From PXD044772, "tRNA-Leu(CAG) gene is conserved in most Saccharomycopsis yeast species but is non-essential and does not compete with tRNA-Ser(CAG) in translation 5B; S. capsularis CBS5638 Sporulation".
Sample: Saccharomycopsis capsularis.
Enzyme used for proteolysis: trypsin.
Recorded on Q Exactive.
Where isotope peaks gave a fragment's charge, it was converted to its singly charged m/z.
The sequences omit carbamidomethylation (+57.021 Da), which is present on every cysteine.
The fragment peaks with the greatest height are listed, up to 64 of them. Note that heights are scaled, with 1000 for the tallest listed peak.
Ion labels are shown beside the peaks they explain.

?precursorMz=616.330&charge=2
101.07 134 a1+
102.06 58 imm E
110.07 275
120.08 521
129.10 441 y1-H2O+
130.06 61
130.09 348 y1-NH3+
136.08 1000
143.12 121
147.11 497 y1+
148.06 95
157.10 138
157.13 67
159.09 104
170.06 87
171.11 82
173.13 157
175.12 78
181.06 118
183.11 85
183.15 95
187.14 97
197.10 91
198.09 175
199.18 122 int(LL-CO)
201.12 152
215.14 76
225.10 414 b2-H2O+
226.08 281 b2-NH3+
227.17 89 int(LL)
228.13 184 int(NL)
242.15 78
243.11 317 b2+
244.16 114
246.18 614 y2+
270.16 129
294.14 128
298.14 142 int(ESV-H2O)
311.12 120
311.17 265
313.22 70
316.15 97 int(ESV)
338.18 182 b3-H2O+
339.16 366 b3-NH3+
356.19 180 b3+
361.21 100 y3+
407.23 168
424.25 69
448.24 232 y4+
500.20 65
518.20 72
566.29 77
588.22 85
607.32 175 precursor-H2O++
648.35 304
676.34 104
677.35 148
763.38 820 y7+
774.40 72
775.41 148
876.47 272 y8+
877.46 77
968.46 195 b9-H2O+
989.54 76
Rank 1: QNLLESVSDVK, 0.99
PTMs: none | Chemical formula: C52H90N14O20 | Calculated mass: 1230.6456 Da | Explained intensity: 51% | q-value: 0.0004 | Protein: Type 1 protein phosphatase-activating protein (DASC09_042630, A0AAV5QQ71) | Observed mass: 1230.645 Da | Stretches of unproven order: Q1-N2, E5-V7